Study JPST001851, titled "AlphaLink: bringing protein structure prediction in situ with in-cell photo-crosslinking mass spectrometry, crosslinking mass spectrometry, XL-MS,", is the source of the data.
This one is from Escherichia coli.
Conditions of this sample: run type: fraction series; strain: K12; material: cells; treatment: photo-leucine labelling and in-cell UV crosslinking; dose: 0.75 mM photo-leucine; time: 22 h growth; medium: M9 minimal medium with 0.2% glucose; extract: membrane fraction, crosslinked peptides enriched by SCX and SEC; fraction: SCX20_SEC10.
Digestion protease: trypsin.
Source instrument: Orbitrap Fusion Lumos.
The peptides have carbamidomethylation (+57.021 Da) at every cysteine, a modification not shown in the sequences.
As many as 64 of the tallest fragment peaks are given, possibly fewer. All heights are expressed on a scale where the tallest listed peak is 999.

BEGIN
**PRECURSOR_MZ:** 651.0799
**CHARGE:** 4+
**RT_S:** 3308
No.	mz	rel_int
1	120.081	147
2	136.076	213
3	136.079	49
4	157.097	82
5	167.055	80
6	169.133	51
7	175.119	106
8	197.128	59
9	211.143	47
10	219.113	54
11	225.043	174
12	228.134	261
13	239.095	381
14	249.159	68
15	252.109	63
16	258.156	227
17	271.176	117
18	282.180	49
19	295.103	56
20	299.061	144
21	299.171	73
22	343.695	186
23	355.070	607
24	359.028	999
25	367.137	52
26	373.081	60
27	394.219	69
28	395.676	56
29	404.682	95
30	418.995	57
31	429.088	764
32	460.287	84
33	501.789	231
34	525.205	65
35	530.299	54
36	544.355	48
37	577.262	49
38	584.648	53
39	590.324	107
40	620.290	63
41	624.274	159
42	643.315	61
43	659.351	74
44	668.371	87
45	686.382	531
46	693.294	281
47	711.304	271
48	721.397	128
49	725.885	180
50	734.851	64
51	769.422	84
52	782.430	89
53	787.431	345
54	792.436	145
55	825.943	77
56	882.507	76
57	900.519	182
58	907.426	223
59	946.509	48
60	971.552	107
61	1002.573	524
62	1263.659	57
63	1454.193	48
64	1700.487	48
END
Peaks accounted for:
y1: 175.119
y4: 460.287
y6: 686.382
y6 2+: 343.695
y7: 787.431
y7 2+: 394.219
y8: 900.519
y9: 971.552
y11: 1263.659
b2: 252.109
b3: 367.137
b5: 525.205
b6: 624.274
b7: 711.304
b8 2+: 404.682
b9: 907.426
b13 2+: 620.290
y2-H2O: 258.156
y6-H2O: 668.371
y7-H2O: 769.422
y8-H2O: 882.507
b7-H2O: 693.294
b8-H2O 2+: 395.676
immonium F: 120.081
immonium Y: 136.076
Peptide call: NHDTGVSPVFAGGVEYAITPEIATR
Estimated probability: 99%
Modified residues: none; Chemical formula: C115H177N31O38; Monoisotopic mass: 2600.2871 Da; Precursor mass error: +1.3 ppm; Intensity explained: 38%; Bond coverage: 15 of 24; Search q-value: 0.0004; Source protein: Outer membrane protein A (ompA, P0A911); Protein's organism: Escherichia coli; Neutral mass: 2600.290 Da